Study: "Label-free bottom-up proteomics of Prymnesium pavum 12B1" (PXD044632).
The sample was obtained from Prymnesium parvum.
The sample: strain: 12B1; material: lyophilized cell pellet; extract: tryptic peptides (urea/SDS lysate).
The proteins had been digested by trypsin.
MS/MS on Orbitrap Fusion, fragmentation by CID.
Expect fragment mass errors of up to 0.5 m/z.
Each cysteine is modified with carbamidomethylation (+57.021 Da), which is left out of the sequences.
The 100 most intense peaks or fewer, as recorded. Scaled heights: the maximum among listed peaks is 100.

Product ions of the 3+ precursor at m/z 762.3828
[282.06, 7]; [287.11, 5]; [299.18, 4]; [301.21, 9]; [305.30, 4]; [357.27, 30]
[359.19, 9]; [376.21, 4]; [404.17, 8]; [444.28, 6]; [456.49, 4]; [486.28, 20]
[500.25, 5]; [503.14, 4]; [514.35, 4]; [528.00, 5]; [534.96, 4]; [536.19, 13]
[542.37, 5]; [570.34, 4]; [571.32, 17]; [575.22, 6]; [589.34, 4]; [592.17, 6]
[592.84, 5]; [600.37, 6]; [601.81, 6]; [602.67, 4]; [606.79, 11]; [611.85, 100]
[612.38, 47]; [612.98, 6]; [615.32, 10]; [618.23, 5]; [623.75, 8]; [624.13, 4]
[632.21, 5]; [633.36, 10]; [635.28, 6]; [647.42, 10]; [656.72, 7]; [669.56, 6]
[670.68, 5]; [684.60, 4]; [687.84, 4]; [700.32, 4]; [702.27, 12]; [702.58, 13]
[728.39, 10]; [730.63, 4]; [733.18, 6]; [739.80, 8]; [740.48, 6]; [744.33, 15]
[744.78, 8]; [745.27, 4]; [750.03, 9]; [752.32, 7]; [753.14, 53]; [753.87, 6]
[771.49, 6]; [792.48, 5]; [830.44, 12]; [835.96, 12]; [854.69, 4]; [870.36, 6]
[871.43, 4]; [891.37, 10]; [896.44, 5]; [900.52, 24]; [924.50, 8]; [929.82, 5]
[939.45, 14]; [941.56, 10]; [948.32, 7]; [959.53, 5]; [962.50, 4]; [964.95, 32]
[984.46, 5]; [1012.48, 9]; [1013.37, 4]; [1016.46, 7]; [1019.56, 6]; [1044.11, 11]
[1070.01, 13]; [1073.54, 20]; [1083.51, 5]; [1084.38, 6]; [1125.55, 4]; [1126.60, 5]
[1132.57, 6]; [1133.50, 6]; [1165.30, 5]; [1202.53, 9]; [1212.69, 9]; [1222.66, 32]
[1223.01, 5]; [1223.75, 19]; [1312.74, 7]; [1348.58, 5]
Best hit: VVDITGKDAIAEGGEQSEEPLK
Conf.: confident
Molecular formula: C97H161N25O38; Precursor error: -7.4 ppm; Intensity explained: 30%; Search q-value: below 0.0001; Protein's organism: Prymnesium parvum; Residues whose order the peaks leave open: D3-I10, P20-L21
What each peak is: 357.27: y3, 486.28: y4, 542.37: b11(2+), 601.81: y11(2+), 606.79: b12(2+), 615.32: y5, 702.27: y6, 728.39: b15(2+), 792.48: b16(2+), 830.44: y7, 835.96: b17(2+), 891.37: b18-H2O(2+), 900.52: b18(2+), 941.56: y8-H2O, 959.53: y8, 964.95: b19(2+), 1012.48: b10, 1013.37: b10 iso1, 1016.46: y9, 1044.11: y20(2+), 1070.01: b21(2+), 1073.54: y10, 1202.53: y11, 1212.69: b12